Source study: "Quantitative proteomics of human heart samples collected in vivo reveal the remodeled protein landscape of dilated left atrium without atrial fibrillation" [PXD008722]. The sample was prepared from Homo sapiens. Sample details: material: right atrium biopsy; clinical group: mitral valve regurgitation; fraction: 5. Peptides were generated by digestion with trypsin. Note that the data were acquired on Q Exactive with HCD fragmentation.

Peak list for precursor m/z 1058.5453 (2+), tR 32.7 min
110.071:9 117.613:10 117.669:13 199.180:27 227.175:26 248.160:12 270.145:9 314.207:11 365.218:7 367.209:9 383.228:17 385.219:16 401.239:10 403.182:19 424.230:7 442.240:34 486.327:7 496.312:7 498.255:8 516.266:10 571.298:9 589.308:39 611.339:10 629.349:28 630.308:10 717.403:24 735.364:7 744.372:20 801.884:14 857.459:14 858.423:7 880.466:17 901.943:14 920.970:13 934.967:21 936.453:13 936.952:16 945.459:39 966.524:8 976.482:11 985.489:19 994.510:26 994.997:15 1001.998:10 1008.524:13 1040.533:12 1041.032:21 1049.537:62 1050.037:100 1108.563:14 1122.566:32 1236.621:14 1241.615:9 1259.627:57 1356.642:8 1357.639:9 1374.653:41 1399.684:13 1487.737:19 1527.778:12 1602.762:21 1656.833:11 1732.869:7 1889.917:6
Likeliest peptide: LLSSLDIDHNQYKFGHTK
ID confidence: near certain, 99%
Formula: C95H146N26O29 | Calculated monoisotopic mass: 2115.0749 Da | Intensity explained: 88% | Bonds covered: 17 of 17 | Observed mass: 2115.076 Da | Order not fixed by the main ion series: none
Peak assignments:
1050.04: precursor-NH3++
1049.54: precursor-H2O++
1259.63: y10
1374.65: y11
945.46: y16++
589.31: y5
442.24: y4
1122.57: y9
629.35: b6
199.18: a2
227.18: b2
994.51: b9
717.40: y6
1602.76: y13
934.97: b16++
744.37: y12++
403.18: internal SSLD
985.49: b17++
1487.74: y12
383.23: b4-H2O
880.47: y7
385.22: y3
936.95: y16-NH3++
801.88: y13++
857.46: b8
1108.56: b10
901.94: y15++
1236.62: b11
1399.68: b12
1008.52: y8
936.45: y16-H2O++
1527.78: b13
248.16: y2
976.48: b17-H2O++
314.21: b3
1656.83: b14-H2O
611.34: b6-H2O
1002.00: y17++
401.24: b4
110.07: immonium H
1241.62: y10-H2O
367.21: y3-H2O
1357.64: y11-H2O isotope
571.30: y5-H2O
1356.64: y11-H2O
966.52: a9
858.42: y14++
424.23: y4-H2O
496.31: b5-H2O
735.36: y12-H2O++
1889.92: y16